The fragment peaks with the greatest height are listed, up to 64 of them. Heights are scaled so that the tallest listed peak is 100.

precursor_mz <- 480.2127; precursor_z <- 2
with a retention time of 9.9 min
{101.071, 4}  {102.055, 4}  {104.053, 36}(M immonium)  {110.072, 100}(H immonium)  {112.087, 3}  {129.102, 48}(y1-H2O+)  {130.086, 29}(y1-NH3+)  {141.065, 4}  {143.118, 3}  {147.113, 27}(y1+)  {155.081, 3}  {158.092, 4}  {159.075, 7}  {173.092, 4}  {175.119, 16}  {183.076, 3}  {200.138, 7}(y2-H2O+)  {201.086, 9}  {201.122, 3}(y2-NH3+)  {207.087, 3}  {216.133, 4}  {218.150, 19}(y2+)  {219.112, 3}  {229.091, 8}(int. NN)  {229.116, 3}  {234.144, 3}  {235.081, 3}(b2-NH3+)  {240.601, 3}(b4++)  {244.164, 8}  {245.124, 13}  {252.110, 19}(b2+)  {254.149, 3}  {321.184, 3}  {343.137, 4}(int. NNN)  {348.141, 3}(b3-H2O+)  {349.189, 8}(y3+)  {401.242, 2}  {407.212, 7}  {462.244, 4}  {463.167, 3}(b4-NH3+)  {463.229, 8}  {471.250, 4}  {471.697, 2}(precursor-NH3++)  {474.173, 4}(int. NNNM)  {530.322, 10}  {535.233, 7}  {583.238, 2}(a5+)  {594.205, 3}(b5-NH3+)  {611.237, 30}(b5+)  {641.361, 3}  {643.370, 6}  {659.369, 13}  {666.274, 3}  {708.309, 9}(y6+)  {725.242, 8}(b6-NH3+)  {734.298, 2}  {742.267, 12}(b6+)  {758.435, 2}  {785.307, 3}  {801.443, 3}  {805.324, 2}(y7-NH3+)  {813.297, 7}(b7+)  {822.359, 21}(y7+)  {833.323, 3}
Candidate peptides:
  HNNNMMAK | confident, 99%
Calculated monoisotopic mass: 958.4113 Da
Precursor mass error: -0.5 ppm
Share of listed intensity explained: 69%
Bond coverage: 6 of 7
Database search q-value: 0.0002
From protein: Cytospin-B (SPECC1, Q5M775)
Position in protein: 528-535
Measured neutral mass: 958.411 Da
Order not fixed by the main ion series: none

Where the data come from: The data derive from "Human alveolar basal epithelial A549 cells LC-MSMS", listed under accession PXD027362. Taxon: Homo sapiens. Sample conditions: strain: A549; material: cell lysate. Digestion of the proteins employed trypsin. Precursors were fragmented using HCD; instrument: Q Exactive HF.